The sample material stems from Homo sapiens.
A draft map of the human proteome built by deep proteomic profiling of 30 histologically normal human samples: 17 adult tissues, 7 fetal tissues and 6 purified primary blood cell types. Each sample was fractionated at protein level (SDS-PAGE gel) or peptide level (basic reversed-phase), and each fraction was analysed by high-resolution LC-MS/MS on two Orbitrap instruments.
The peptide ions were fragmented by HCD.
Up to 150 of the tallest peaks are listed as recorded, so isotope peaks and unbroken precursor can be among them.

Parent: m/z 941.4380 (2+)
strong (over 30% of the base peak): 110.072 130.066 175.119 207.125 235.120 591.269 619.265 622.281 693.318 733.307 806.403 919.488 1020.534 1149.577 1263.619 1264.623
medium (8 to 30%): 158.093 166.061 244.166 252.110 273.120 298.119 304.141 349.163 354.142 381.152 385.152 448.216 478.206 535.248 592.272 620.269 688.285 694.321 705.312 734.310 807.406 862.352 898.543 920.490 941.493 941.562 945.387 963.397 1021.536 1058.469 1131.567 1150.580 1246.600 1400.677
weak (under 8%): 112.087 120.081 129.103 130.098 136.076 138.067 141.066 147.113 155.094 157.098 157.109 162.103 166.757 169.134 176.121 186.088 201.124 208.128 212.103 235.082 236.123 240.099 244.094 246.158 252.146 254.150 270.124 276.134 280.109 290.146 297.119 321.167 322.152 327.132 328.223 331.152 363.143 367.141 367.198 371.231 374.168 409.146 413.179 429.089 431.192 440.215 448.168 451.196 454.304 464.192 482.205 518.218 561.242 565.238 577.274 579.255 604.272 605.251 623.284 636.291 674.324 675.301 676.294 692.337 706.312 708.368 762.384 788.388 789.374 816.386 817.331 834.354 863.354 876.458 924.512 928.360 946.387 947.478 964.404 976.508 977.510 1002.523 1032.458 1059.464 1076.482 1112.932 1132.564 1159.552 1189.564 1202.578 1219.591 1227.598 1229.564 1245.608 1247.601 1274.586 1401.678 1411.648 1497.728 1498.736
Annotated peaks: y1 +R 175.119; y2 +D 290.146; y4 +GT 448.216; y5 +S 535.248; y6 +S 622.281; y7 +A 693.318; y8 +L 806.403; y9 +I 919.488; y10 +T 1020.534; y11 +E 1149.577; y12 +N 1263.619; y13 +H 1400.677; y14 +P 1497.728; b2 +[-17.0265]-QW 298.119; b3 +S 385.152; b4 +P 482.205; b5 +H 619.265; b6 +N 733.307; b7 +E 862.352; b8 +T 963.397; b9 +I 1076.482; b10 +L 1189.564; b12²⁺ +AS 674.324; y1-H2O 157.109; y1-NH3 158.093; y2-NH3 273.120; y3-NH3 374.168; y4-NH3 431.192; y5-NH3 518.218; y6-H2O 604.272; y6-NH3 605.251; y7-H2O 675.301; y7-NH3 676.294; y8-H2O 788.388; y8-NH3 789.374; y10-H2O 1002.523; y11-H2O 1131.567; y12-H2O 1245.608; y12-NH3 1246.600; y13-NH3²⁺ 692.337; b2-H2O 280.109; b3-H2O 367.141; b4-H2O 464.192; b8-H2O 945.387; b9-H2O 1058.469; a2 270.124; a5 591.269; a6 705.312; a7 834.354; int PH-CO 207.125; int PH 235.120; int NE 244.094; int HN 252.110; int SPH-H2O 304.141; int SPH 322.152; int TIL 328.223; int PHN 349.163; int HNE-H2O 363.143; int HNE 381.152; int PHNE 478.206; int PHNET 579.255; H immonium 110.072; R-NH3 immonium 112.087; y1 13C 176.121; int PH-CO 13C 208.128; int PH 13C 236.123; a5 13C 592.272; b5 13C 620.269; y6 13C 623.284; y7 13C 694.321; a6 13C 706.312; b6 13C 734.310; y8 13C 807.406; b7 13C 863.354; y9 13C 920.490; b8-H2O 13C 946.387; b8 13C 964.404; y10 13C 1021.536; b9-H2O 13C 1059.464; y11-H2O 13C 1132.564; y11 13C 1150.580; y12-NH3 13C 1247.601; y12 13C 1264.623; y13 13C 1401.678; y14 13C 1498.736
Best candidate: [-17.0265]-QWSPHNETILASSGTDR
Confidence: almost certain, 99%
Modifications: cyclisation to pyroglutamate on the N-terminus
Elemental formula: C80H120N24O29
Monoisotopic mass: 1880.8653 Da
Precursor mass error: -2.0 ppm
Share of listed intensity explained: 81%
Source protein: Histone-binding protein RBBP4 (RBBP4, Q09028)